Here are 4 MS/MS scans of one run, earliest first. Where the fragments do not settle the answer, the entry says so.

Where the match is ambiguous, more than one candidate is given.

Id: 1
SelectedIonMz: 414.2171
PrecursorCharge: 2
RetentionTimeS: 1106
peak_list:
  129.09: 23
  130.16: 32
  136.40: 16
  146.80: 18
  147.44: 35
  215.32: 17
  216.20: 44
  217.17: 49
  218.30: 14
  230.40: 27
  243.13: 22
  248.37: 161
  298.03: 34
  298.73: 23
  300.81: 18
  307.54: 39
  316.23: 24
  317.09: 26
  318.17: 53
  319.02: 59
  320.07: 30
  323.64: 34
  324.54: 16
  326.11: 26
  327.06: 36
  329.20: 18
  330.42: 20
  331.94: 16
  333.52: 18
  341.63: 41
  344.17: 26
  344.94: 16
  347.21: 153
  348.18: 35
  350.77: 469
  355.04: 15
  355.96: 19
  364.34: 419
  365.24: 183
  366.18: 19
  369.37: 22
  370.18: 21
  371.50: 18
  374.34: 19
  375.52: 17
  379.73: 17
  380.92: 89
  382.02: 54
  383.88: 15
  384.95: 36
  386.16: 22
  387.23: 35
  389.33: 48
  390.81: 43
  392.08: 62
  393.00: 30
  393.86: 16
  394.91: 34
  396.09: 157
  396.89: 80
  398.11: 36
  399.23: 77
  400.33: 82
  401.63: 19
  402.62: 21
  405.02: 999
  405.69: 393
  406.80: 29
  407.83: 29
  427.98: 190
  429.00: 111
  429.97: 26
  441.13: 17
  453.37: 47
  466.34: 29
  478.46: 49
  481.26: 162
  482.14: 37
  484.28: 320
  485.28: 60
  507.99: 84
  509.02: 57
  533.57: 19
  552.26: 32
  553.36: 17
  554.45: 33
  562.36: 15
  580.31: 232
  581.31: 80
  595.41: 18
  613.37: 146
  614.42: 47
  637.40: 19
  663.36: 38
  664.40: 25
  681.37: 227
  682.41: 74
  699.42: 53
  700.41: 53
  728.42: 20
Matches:
- EHEAITK (speculative)
- (+27.99)-EHTIATK (speculative)
Neutral mass: 826.420 Da
Ion assignments for the first candidate:
130.16,y_1-NH3
248.37,y_2
396.09,b_3
405.02,precursor-H2O^2
580.31,b_5
581.31,b_5 isotope
663.36,b_6-H2O
681.37,b_6
682.41,b_6 isotope

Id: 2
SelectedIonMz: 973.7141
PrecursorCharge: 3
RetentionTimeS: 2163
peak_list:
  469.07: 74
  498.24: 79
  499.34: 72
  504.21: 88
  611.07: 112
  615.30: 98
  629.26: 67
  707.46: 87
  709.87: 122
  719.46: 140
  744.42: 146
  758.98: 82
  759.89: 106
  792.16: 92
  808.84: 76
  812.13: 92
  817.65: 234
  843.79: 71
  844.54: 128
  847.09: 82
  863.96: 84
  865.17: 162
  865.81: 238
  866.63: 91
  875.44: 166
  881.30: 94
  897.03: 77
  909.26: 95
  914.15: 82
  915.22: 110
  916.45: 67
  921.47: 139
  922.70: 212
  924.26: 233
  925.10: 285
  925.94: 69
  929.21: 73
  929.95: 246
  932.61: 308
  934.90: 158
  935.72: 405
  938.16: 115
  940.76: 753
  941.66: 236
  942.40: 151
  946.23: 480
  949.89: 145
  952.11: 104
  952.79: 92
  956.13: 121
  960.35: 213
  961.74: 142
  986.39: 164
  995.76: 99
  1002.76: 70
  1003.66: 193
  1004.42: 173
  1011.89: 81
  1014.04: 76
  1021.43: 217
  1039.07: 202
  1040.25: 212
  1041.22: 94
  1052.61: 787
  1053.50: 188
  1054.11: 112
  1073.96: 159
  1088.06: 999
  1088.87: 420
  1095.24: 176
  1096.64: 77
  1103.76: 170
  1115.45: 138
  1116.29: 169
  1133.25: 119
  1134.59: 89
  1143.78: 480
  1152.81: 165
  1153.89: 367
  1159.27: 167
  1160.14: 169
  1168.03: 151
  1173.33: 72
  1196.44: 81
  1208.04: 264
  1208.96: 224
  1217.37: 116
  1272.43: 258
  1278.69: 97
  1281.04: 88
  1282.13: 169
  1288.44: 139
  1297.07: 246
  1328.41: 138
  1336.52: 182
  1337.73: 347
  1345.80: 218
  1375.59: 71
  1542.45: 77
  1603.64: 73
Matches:
- VEEEQEADEEDVS(+79.97)EEEAEDREGASK at M+1 (good)
- VEEEQEADEEDVSEEEAEDREGAS(+79.97)K at M+1 (speculative)
Formula: C111H173N30O60P
Taxon: Mus musculus
Neutral mass: 2918.120 Da (M+1 peak)
Ion assignments for the first candidate:
469.07,b_4-H2O
615.30,b_5
629.26,y_6-H2O
744.42,b_6 or y_7-H2O
758.98,y_13^2
865.81,y_15^2 or b_15-H3PO4^2
929.95,b_16-H3PO4^2
940.76,precursor-H3PO4^3
946.23,y_17-H3PO4^2
1039.07,y_19-H3PO4^2
1052.61,y_18^2
1088.06,y_19^2
1152.81,y_20^2
1281.04,y_22^2
1337.73,b_24-H3PO4^2
1345.80,y_23^2

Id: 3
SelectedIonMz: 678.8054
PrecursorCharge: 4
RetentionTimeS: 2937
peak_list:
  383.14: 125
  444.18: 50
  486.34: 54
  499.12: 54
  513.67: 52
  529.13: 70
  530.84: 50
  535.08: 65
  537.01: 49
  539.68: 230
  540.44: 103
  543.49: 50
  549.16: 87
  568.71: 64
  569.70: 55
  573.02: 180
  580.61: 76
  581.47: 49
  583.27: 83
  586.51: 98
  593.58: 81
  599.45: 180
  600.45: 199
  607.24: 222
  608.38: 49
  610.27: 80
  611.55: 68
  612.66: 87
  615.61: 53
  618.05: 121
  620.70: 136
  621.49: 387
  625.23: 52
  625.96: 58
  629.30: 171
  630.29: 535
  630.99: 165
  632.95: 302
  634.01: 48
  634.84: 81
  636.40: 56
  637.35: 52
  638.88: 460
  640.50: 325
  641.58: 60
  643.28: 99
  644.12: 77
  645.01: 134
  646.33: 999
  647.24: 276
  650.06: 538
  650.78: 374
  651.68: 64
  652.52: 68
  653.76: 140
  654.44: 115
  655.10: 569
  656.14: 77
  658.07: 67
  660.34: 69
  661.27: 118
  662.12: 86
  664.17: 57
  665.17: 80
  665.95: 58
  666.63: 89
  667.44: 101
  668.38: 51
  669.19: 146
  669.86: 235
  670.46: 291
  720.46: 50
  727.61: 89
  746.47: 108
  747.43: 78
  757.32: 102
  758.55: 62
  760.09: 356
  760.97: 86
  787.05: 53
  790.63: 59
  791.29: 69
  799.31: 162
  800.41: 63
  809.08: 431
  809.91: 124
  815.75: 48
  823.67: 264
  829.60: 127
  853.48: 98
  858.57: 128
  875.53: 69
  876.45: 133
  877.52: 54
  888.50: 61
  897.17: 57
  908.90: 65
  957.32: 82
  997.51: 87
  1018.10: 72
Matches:
- QEERLQELESC(+57.02)SGLGSTSDDTDVR at M+1 (speculative)
- EAILELC(+57.02)DDYDDVQREFYFDR at M+1 (speculative)
Neutral mass: 2711.192 Da (M+1 peak)
Ion assignments for the first candidate:
655.10,y_13^2
720.46,y_6

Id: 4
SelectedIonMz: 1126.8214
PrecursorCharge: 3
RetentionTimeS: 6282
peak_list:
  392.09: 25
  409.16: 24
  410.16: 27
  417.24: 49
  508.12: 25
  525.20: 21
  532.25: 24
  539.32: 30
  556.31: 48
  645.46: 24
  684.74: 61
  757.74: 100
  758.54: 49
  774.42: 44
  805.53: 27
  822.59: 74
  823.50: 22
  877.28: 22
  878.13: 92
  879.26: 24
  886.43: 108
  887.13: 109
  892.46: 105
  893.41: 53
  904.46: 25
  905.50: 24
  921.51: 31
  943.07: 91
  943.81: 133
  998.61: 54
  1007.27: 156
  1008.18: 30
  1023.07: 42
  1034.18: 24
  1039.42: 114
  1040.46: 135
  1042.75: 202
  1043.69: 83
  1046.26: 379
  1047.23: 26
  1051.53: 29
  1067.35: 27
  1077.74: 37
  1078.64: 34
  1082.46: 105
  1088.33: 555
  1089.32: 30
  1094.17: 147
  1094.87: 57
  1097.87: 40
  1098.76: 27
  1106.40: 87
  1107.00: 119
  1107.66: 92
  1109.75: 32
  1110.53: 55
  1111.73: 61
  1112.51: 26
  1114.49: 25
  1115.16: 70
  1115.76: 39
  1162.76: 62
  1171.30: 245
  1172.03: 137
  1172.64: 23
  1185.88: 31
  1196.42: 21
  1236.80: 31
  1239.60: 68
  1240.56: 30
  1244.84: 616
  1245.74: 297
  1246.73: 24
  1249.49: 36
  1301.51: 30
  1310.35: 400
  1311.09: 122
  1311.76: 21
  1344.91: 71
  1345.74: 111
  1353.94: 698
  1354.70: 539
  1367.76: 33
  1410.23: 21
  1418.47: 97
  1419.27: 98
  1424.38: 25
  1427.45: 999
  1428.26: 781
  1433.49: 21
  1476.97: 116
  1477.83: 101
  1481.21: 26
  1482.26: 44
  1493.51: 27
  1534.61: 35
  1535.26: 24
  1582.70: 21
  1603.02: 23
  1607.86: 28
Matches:
- GS(+79.97)SNVFSMFEQAQ(+0.98)IQEFKEAFSC(+57.02)IDQNR (speculative)
- GS(+79.97)SNVFSMFEQAQIQ(+0.98)EFKEAFSC(+57.02)IDQNR (speculative)
- GS(+79.97)SNVFSMFEQ(+0.98)AQIQEFKEAFSC(+57.02)IDQNR (speculative)
- GSS(+79.97)NVFSMFEQAQIQEFKEAFSC(+57.02)IDQNR at M+1 (speculative)
Neutral mass: 3377.442 Da
Ion assignments for the first candidate:
417.24,y_3
508.12,b_5-NH3
525.20,b_5
532.25,y_4
645.46,y_5
757.74,y_12^2
886.43,y_14^2
892.46,y_7
893.41,y_7 isotope
943.07,y_15^2
1007.27,y_16^2
1039.42,y_8
1042.75,y_17^2
1046.26,y_26-H2O^3
1094.17,precursor-H3PO4^3
1107.00,y_18^2
1110.53,y_9
1171.30,y_19^2
1196.42,b_11-H3PO4
1239.60,y_10
1240.56,y_10 isotope
1244.84,y_20^2
1310.35,y_21^2
1353.94,y_22^2
1427.45,y_23^2
1476.97,y_24^2

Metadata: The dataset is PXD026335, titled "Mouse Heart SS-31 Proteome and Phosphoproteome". Sample organism: Mus musculus. Sample details: material: heart; extract: phosphopeptide enrichment (Fe-IMAC); method: LTQ Orbitrap Velos, CID ion trap MS/MS. Enzyme: trypsin. Fragmentation by CID. Fragment tolerance: 0.5 m/z.